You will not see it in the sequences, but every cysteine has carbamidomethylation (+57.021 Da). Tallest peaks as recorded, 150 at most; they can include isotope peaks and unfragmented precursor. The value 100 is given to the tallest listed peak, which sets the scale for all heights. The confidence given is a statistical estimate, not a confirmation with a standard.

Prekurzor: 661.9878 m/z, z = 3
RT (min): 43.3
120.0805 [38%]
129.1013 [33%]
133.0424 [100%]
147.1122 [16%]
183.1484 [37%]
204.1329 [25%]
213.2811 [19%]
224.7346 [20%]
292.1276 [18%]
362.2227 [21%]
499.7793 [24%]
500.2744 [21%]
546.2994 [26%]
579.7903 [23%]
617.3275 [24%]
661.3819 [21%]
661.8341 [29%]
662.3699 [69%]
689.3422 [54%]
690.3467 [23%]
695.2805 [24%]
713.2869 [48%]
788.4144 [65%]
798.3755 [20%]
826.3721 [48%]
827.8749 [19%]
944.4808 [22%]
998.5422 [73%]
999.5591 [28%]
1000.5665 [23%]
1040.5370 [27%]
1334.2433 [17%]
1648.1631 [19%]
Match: MVHESEICPLVDQIEGK
Match confidence: 90%
PTMs: only the fixed ones
Molecular formula: C84H138N22O29S2
Precursor error: -1.3 ppm
Intensity explained: 54%
Species: Caenorhabditis elegans
Residues the ladder does not order: M1-E6, P9-L10, D12-E15
Fragment ions:
129.1013	y1-H2O
133.0424	immonium C(cam)
147.1122	y1
204.1329	y2
499.7793	y9++
579.7903	y10++
689.3422	y6
690.3467	y6 isotope
695.2805	b6-H2O
713.2869	b6
788.4144	y7
798.3755	a7
826.3721	b7
998.5422	y9

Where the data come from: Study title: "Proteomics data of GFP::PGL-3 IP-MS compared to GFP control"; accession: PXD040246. organism=Caenorhabditis elegans. Recorded for this sample: material: embryos; treatment: heat stress (26 °C); extract: GFP-Trap immunoprecipitation. The sample was digested using trypsin. MS/MS on Orbitrap Exploris 480, fragmentation by HCD.